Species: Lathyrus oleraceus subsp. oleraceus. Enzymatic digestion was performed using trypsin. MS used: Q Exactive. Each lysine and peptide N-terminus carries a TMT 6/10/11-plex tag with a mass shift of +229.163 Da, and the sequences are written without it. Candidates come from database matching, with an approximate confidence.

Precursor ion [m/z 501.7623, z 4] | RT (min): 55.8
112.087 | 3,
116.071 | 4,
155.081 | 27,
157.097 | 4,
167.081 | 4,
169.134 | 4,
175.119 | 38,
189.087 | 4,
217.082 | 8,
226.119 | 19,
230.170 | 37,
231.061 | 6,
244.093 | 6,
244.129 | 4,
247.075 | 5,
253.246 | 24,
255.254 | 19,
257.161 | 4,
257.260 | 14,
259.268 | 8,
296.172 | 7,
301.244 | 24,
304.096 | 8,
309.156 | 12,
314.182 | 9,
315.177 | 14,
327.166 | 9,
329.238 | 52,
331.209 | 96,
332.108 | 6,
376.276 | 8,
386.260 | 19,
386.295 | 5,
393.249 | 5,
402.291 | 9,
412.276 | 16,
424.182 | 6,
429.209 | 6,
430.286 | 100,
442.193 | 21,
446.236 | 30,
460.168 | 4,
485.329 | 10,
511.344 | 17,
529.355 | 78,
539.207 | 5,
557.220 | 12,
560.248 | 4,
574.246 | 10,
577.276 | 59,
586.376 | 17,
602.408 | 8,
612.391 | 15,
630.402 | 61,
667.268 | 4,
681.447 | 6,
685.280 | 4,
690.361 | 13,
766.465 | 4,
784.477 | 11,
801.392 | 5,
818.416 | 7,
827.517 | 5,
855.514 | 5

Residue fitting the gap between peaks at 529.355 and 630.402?
The distance between the peaks is 101.047, which fits the residue mass of threonine (T), 101.048.

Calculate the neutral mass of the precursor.
2003.020 Da, calculated as (m/z − 1.00728) × 4.

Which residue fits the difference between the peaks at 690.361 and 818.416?
They sit 128.055 apart, and that matches glutamine (Q) (residue mass 128.059).

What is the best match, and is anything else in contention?
1. VTVTPGATDDQIMDGVR (very strong, 99%)

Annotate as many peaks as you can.
b2 (430.29) | y3 (331.21) | b3 (529.36) | b4 (630.40) | y5 (577.28) | b1 (329.24) | y1 (175.12) | tag ion (230.17) | y4 (446.24) | int PG (155.08) | a1 (301.24) | int PGATD (442.19) | int PGA (226.12) | b3-H2O (511.34) | b2-H2O (412.28) | b4-H2O (612.39) | y6 (690.36) | int PGATDD (557.22) | b6 (784.48) | int TPGA (327.17) | y3-NH3 (314.18) | a2 (402.29) | int TD (217.08) | int MDG (304.10) | a4 (602.41) | y7 (818.42) | int TDD (332.11) | int DQ (244.09) | int DD (231.06) | y4-NH3 (429.21) | b7 (855.51) | a7 (827.52) | y7-NH3 (801.39) | int MD (247.08) | y5-NH3 (560.25) | int GV (157.10) | b6-H2O (766.47) | y2-NH3 (257.16) | int TDDQ (460.17) | int TD-CO (189.09) | imm(R-NH3) (112.09)

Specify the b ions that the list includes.
b1, b2, b3, b4, b6 and b7.

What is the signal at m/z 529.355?
m/z 529.355 corresponds to b3, i.e. the first 3 residues (VTV), charge 1+.

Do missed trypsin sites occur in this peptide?
None.

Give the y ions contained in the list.
y1, y3, y4, y5, y6 and y7.